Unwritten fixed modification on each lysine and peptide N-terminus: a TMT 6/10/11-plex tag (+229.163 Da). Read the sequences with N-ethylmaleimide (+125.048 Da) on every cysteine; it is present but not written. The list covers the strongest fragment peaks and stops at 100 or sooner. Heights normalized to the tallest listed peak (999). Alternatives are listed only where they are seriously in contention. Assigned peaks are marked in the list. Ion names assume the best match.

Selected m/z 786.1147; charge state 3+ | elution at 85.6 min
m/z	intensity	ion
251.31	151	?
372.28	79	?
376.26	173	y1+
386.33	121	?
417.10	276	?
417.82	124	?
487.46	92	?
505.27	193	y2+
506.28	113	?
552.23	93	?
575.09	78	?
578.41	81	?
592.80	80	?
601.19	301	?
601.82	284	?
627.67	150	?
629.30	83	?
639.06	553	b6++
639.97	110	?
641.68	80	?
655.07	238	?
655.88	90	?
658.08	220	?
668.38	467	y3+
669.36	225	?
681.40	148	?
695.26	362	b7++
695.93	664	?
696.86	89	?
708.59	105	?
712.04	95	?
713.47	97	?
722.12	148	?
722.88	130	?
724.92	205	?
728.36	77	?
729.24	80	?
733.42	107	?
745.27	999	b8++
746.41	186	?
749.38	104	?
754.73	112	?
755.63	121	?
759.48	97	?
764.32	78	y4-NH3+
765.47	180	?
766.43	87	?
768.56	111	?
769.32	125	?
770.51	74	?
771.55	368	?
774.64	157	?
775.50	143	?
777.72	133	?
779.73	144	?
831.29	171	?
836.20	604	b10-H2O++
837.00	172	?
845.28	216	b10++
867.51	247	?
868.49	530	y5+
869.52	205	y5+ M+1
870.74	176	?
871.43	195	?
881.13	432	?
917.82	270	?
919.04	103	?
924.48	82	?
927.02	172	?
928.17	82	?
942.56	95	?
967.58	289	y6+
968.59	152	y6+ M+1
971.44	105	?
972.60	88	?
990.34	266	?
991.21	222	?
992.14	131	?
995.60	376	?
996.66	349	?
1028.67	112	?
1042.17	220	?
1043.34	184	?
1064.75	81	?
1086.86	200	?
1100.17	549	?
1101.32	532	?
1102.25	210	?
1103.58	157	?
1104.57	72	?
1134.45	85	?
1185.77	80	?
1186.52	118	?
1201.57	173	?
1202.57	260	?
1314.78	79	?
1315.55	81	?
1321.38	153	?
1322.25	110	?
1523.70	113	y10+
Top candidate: MKDWQEIVSLYEK, probability 0.99
Theoretical neutral mass: 2355.3117 Da | Bond coverage: 7 of 12 | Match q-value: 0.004 | From protein: CDK5 regulatory subunit-associated protein 3 (Cdk5rap3, Q99LM2) | Location: 94-106 | Residues the ladder does not order: M1-D3, W4-E6, S9-L10

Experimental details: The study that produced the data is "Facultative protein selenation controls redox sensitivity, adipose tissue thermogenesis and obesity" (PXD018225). Derived from Mus musculus. The digestion used trypsin. Instrument: LTQ Orbitrap Velos; fragmentation: CID. Low-resolution MS/MS; allow 0.5 m/z on fragment masses.